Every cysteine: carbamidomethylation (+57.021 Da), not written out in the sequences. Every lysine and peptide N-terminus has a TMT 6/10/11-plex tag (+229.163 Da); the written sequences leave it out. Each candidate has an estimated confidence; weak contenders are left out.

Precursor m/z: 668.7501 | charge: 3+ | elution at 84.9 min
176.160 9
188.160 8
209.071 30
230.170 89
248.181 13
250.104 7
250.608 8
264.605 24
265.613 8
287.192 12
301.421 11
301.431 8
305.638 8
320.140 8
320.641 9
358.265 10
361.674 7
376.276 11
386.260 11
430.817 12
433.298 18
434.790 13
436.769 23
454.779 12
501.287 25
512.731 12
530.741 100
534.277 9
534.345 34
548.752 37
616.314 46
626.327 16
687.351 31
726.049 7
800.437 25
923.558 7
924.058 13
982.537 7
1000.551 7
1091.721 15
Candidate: GVDDALLSLKTGK
Conf.: very strong, 99%
Mods: only the fixed ones
Elemental formula: C81[13C]12H161N18[15N]3O26
Theoretical neutral mass: 2003.2235 Da
Mass error: +2.5 ppm
Share of listed intensity explained: 45%
Bond coverage: 11 of 12
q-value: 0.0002
Species: Mus musculus
Neutral mass: 2003.228 Da
Assignments: {"cleaved tag": 230.170, "b1": 287.192, "a2": 358.265, "y1": 376.276, "b2": 386.260, "y2": 433.298, "b3": 501.287, "y3": 534.345, "b4": 616.314, "b5": 687.351, "b6": 800.437, "b8-H2O": 982.537, "b8": 1000.551, "y6": 1091.721}

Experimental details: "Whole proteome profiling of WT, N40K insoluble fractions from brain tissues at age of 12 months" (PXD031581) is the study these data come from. This sample is of Mus musculus origin. The sample: run type: fraction series; material: hippocampus; time: 12 months of age; extract: RIPA-insoluble fraction (8 M urea, 2% SDS); tmt mix: wild type and N40K transgenic; fraction: 25. Proteins were proteolysed with trypsin. Setup: Q Exactive HF, HCD.